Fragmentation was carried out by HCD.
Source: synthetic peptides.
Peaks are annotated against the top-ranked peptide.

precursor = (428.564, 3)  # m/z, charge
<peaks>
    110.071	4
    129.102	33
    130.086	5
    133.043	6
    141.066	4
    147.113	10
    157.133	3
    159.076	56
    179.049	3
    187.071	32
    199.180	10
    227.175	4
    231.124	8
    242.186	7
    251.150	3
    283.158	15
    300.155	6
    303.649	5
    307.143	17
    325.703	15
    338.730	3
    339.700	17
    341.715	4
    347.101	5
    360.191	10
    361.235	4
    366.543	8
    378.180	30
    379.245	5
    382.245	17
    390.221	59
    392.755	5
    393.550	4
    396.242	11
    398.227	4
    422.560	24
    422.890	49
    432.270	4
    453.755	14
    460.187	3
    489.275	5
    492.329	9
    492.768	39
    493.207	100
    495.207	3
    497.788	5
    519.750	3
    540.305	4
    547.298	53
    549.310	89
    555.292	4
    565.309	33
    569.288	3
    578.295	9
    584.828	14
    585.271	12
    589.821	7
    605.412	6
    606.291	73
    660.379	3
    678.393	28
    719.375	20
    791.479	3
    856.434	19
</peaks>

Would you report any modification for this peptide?
Yes, the following: carbamidomethylation on C10.

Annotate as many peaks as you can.
493.207 = y(4); 549.310 = y(9)++; 606.291 = y(5); 390.221 = y(10)+++; 159.076 = a(2); 547.298 = b(5)-H2O; 422.890 = precursor-NH3+++; 492.768 = y(8)++; 565.309 = b(5); 129.102 = y(1)-H2O; 187.071 = b(2); 378.180 = y(3); 678.393 = b(6); 422.560 = precursor-H2O+++; 719.375 = y(6); 856.434 = y(7); 339.700 = b(6)++; 307.143 = y(2); 283.158 = b(5)++; 584.828 = y(10)++; 453.755 = b(8)++; 396.242 = b(7)++; 147.113 = y(1); 360.191 = y(6)++; 199.180 = int(LL-CO); 492.329 = int(LKHL); 366.543 = y(9)+++; 242.186 = int(LK); 133.043 = imm. C(cam); 300.155 = b(3); 303.649 = y(5)++; 347.101 = int(DAC[+57.0215]); 379.245 = int(LKH); 130.086 = y(1)-NH3; 489.275 = b(9)++; 227.175 = int(LL); 110.071 = imm. H; 540.305 = y(9)-H2O++; 791.479 = b(7); 569.288 = b(10)++; 460.187 = int(LDAC[+57.0215]); 251.150 = int(HL); 660.379 = b(6)-H2O

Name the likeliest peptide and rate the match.
DALKHLLDAC[+57.0215]K (prob. 99%)